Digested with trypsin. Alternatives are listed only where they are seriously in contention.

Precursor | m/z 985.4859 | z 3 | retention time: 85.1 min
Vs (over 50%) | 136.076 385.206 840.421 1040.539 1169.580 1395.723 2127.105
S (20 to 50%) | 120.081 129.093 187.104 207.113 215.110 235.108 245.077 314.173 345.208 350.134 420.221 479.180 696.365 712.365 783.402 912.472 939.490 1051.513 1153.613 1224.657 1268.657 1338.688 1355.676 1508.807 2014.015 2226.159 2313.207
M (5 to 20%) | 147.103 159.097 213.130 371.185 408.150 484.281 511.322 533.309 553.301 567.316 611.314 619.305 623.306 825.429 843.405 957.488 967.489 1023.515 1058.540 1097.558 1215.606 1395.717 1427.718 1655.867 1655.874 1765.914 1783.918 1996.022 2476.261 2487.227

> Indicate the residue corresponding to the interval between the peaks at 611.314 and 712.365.
Gap 101.051: threonine (T), residue mass 101.048.

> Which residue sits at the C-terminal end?
K, that is, lysine.

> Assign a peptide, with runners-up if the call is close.
1. YADEYSVLTEQFIGNALQSITHEPTK	very strong

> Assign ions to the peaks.
F immonium	120.08
Y immonium	136.08
a2+	207.11
b2+	235.11
int DE	245.08
y3+	345.21
b3+	350.13
b4+	479.18
y5+	611.31
y6+	712.37
y8+	912.47
y9-NH3+	1023.52
y9+	1040.54
y10+	1153.61
y11+	1224.66
y12+	1338.69
y13+	1395.72
y14+	1508.81
y15+	1655.87
y16-H2O+	1765.91
y16+	1783.92
y18-H2O+	1996.02
y18+	2014.02
y19+	2127.11
y20+	2226.16
y21+	2313.21
y22+	2476.26

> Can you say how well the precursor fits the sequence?
The calculated m/z is 985.4855, so the error is +0.5 ppm.

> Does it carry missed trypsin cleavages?
No missed cleavages.

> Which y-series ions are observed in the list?
y3, y5, y6, y8, y9, y10, y11, y12, y13, y14, y15, y16, y18, y19, y20, y21 and y22.

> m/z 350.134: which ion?
m/z: 350.134 | Ion: b3+ | Description: the first 3 residues (YAD), charge 1+